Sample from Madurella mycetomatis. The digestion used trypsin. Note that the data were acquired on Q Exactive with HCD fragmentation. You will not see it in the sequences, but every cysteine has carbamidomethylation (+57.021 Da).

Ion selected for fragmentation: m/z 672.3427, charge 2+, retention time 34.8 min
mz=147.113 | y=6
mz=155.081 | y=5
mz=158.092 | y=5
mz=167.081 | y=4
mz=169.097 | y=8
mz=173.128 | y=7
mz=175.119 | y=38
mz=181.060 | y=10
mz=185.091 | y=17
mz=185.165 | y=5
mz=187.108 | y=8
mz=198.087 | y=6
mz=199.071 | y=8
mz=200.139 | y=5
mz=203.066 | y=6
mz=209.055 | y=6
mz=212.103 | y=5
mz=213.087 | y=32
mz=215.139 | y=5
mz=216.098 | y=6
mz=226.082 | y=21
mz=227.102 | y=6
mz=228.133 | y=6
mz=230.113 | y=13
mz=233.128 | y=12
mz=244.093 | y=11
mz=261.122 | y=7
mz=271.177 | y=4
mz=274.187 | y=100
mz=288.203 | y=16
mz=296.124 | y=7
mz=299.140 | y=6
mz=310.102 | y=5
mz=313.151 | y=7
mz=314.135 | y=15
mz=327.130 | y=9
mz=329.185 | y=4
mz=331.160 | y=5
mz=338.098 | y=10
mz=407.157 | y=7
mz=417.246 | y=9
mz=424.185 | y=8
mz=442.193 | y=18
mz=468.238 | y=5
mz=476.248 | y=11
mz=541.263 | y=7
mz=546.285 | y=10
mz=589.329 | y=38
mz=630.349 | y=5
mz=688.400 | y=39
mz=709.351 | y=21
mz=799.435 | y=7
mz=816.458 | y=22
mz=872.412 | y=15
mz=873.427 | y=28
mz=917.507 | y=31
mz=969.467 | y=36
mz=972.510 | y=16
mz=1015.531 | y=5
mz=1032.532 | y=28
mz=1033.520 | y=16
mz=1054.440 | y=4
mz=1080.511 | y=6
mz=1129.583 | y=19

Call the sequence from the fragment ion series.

Precursor (2+) at m/z 672.3427: neutral mass 1342.671 Da.

We read the y series from the C-terminus, starting from water plus a proton (19.018):
y1 175.119: +156.101 = R
y2 274.187: +99.068 = V
y4 476.248: +202.061 = a gap that may be A + M, or D + S (this step gives no order)
y5 589.329: +113.081 = L/I
y6 688.400: +99.071 = V
y7 816.458: +128.058 = Q
y8 917.507: +101.049 = T
y9 1032.532: +115.025 = D
y10 1129.583: +97.051 = P
Spacing between the final y ion and MH+: 214.10 = a gap that may be D + V (this step gives no order)

From these steps alone: <gap 214.10>PDTQVL<gap 202.061>VR. L stands for leucine or isoleucine, which have the same mass.

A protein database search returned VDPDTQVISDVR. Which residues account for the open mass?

VD accounts for the 214.10 gap (calc. 214.095).
SD accounts for the 202.061 gap (calc. 202.059).
Its calculated mass is 1342.673 Da, and the precursor gives 1342.671.

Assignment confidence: 99%
Identified fragments: 274.187: y2, 688.400: y6, 175.119: y1, 589.329: y5, 917.507: y8, 1032.532: y9, 816.458: y7, 1129.583: y10, 442.193: PDTQ internal, 314.135: PDT internal, 476.248: y4, 187.108: a2, 541.263: PDTQV internal, 799.435: y7-NH3, 296.124: PDT-H2O internal, 158.092: y1-NH3, 329.185: TQV internal
Looks chimeric with: ENEPYYEELR, charge 2, m/z 671.30; its peaks: 244.093: b2, 288.203: y2, 417.246: y3, 546.285: y4, 709.351: y5, 872.412: y6, 969.467: y7